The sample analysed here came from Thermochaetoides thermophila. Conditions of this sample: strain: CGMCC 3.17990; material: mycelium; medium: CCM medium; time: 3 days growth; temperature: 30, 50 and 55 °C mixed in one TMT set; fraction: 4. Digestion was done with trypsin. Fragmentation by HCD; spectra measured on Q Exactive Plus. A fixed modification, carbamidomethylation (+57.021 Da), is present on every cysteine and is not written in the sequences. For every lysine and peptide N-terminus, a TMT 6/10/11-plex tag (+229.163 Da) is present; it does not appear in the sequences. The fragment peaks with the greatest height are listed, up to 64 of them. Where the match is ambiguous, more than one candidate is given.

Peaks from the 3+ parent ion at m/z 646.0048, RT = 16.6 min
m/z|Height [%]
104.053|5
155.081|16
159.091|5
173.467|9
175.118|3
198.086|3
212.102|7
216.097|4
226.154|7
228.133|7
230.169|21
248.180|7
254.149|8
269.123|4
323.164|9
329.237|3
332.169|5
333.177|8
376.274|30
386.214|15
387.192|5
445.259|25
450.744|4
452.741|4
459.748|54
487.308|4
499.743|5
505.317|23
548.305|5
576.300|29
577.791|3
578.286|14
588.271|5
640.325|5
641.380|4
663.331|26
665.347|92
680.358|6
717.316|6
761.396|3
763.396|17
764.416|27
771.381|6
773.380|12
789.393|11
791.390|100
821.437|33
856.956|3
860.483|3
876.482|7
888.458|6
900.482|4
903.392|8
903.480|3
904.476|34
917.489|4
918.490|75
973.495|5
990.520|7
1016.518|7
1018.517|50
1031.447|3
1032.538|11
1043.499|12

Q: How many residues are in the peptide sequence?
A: Residues: 13.

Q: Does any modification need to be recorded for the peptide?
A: No, none to report.

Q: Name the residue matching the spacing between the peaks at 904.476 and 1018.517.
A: The interval measures 114.041 and matches asparagine (N), residue mass 114.043.

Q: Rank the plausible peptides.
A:
- SQMSQINPGVCEK (confidence 0.99)

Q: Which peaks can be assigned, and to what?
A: 791.390 is b5, 665.347 is y3, 918.490 is y6, 459.748 is y6++, 1018.517 is b7, 904.476 is b6, 821.437 is y5, 376.274 is y1, 576.300 is b3, 764.416 is y4, 663.331 is b4, 445.259 is b2, 505.317 is y2, 230.169 is whole tag, 763.396 is a5, 155.081 is internal-PG, 773.380 is b5-H2O, 1032.538 is y7, 333.177 is y3++, 254.149 is internal-PGV, 990.520 is a7, 212.102 is internal-NP, 876.482 is a6, 228.133 is internal-IN, 640.325 is parent-NH3+++, 548.305 is a3, 104.053 is imm. M, 216.097 is internal-SQ, 487.308 is y2-H2O, 269.123 is internal-NPG, 900.482 is y6-H2O, 450.744 is y6-H2O++, 198.086 is internal-SQ-H2O

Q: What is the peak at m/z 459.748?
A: That's y6++ at m/z 459.748, in other words the last 6 residues (PGVCEK), charge 2+.

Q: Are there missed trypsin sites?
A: None present.

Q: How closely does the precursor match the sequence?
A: Referenced to the computed m/z of 646.0059, the error is -1.8 ppm.

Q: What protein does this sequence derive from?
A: 6-phosphofructo-2-kinase/fructose-2, 6-bisphosphatase-like protein (CTHT_0028610, G0S7S1, Chaetomium thermophilum), residues 343 to 355.